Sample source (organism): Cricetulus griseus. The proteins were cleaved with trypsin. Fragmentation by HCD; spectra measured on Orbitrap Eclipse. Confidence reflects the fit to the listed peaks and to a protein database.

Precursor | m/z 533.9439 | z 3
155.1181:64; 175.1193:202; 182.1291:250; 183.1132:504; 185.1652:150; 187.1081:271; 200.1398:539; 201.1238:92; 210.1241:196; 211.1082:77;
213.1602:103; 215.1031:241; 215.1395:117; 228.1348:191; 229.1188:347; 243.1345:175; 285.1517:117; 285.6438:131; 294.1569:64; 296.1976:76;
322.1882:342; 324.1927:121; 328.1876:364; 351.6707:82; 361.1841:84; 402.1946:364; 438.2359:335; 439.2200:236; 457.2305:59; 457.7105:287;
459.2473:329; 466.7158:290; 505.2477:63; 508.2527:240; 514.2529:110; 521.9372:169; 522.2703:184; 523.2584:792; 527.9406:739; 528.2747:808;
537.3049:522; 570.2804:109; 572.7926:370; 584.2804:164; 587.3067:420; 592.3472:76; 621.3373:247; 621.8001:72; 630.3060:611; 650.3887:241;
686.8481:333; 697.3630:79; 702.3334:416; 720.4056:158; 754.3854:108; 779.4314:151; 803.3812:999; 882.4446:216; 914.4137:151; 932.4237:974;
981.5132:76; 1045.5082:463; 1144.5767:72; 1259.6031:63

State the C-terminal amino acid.
Arginine, symbol R.

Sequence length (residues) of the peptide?
A total of 13 residues.

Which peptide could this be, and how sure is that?
1) QVIDVLETDQHFR (0.99)

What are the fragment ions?
175.1193  y1
322.1882  y2
459.2473  y3
587.3067  y4
294.1569  y4^2
702.3334  y5
351.6707  y5^2
803.3812  y6
402.1946  y6^2
932.4237  y7
466.7158  y7^2
1045.5082  y8
523.2584  y8^2
1144.5767  y9
572.7926  y9^2
1259.6031  y10
630.3060  y10^2
686.8481  y11^2
228.1348  b2
570.2804  y4-NH3
285.6438  y4-NH3^2
914.4137  y7-H2O
457.7105  y7-H2O^2
514.2529  y8-H2O^2
210.1241  b2-H2O
211.1082  b2-NH3
324.1927  b3-NH3
438.2359  b4-H2O
439.2200  b4-NH3
537.3049  b5-H2O
650.3887  b6-H2O
779.4314  b7-H2O
200.1398  a2
527.9406  parent-H2O^3
185.1652  int VI-CO
187.1081  int DV-CO
201.1238  int ID-CO
213.1602  int VI
215.1031  int DV
215.1395  int LE-CO
229.1188  int ID
243.1345  int LE
328.1876  int VID
457.2305  int DVLE
528.2747  parent-H2O^3 M+1
Likely co-fragmented peptide: RPSENLGQVLFGER/3 at m/z 534.62, with y3 361.1841, y4 508.2527, b5 584.2804, y5 621.3373, b6 697.3630, y6 720.4056, b7 754.3854, b8 882.4446, b9 981.5132